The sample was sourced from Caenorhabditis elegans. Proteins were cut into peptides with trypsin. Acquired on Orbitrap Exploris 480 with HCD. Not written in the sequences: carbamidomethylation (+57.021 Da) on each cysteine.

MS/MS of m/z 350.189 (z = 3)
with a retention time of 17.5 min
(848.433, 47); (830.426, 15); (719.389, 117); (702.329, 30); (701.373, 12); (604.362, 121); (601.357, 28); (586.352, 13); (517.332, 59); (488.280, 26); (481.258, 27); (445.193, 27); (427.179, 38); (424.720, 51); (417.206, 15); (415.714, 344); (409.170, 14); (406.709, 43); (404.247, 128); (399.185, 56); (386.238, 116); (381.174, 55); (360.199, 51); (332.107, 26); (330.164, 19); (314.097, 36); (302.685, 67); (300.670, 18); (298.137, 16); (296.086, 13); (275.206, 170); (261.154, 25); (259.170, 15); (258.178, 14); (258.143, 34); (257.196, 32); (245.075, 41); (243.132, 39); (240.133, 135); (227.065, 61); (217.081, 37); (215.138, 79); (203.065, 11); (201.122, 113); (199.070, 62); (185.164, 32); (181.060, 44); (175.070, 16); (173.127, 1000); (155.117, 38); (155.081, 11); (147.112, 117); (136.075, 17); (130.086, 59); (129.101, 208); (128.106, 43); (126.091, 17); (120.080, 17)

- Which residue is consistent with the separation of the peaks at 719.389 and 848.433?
  Taking the difference yields 129.044, in agreement with glutamate (E), residue mass 129.043.

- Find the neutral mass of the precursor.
  Result 1047.545 Da; calc: (m/z − 1.00728) × 3.

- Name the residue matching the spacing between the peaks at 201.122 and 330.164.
  Observed 129.042, residue mass 129.043, matched to glutamate (E).

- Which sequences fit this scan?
  SLEDSIEKK
Est. probability: 99%

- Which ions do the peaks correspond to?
  129.101 is y1-H2O, 130.086 is y1-NH3, 147.112 is y1, 173.127 is a2, 175.070 is int. DS-CO, 201.122 is b2, 203.065 is int. DS, 215.138 is int. LE-CO, 217.081 is int. ED-CO, 227.065 is int. ED-H2O, 240.133 is int. EK-H2O, 243.132 is int. LE, 245.075 is int. ED, 257.196 is y2-H2O, 258.143 is int. EK, 258.178 is y2-NH3, 259.170 is y4^2, 275.206 is y2, 302.685 is y5^2, 314.097 is int. EDS-H2O, 330.164 is b3, 332.107 is int. EDS, 360.199 is y6^2, 386.238 is y3-H2O, 404.247 is y3, 415.714 is y7-H2O^2, 424.720 is y7^2, 427.179 is b4-H2O, 445.193 is b4, 481.258 is y8^2, 517.332 is y4, 586.352 is y5-H2O, 604.362 is y5, 701.373 is y6-H2O, 719.389 is y6, 830.426 is y7-H2O, 848.433 is y7

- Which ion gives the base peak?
  m/z 173.127 is labelled a2, which refers to the first 2 residues (SL), charge 1+, minus CO.

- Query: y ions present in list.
  y1, y2, y3, y4, y5, y6, y7 and y8.

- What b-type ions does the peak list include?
  b2, b3 and b4.